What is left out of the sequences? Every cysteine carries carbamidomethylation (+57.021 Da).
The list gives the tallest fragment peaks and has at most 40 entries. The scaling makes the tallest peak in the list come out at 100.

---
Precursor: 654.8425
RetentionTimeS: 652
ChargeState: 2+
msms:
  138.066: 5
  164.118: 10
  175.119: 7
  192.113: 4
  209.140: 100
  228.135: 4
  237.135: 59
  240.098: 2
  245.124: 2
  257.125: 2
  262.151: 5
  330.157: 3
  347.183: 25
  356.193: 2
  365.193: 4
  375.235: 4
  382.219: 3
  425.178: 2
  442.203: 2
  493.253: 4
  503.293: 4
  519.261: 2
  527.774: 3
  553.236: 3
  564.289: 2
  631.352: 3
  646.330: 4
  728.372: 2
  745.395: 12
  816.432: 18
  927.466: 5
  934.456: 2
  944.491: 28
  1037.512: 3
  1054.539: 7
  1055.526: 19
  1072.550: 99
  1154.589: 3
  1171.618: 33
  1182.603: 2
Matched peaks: y1 = 175.119, a2 = 209.140, int. VQ = 228.135, b2 = 237.135, y2-NH3 = 245.124, int. QQ = 257.125, y2 = 262.151, b3-H2O = 347.183, int. VQQ = 356.193, b3 = 365.193, y3 = 375.235, int. QQAN = 442.203, b4 = 493.253, y4 = 503.293, y9-H2O²⁺ = 527.774, b5 = 564.289, y5 = 631.352, precursor-NH3²⁺ = 646.330, y6-NH3 = 728.372, y6 = 745.395, y7 = 816.432, y8-NH3 = 927.466, b8 = 934.456, y8 = 944.491, y9-H2O = 1054.539, y9-NH3 = 1055.526, y9 = 1072.550, y10-NH3 = 1154.589, y10 = 1171.618
Best hit: HVQQANQQLSR
Estimated confidence: 99%
Modified residues: none; Monoisotopic mass: 1307.6694 Da; Bond coverage: 10 of 10; Source protein: Syntaxin-7 (STX7, O15400); Location: 216-226; Organism: Homo sapiens; Measured neutral mass: 1307.670 Da; Residues whose order the peaks leave open: none

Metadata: Sample from Homo sapiens. The sample: clinical group: histologically normal; time: adult; material: monocytes; extract: basic reversed-phase peptide fractionation; method: basic reversed-phase fractionation, LTQ Orbitrap Elite; fraction: 14. Fragmentation = HCD.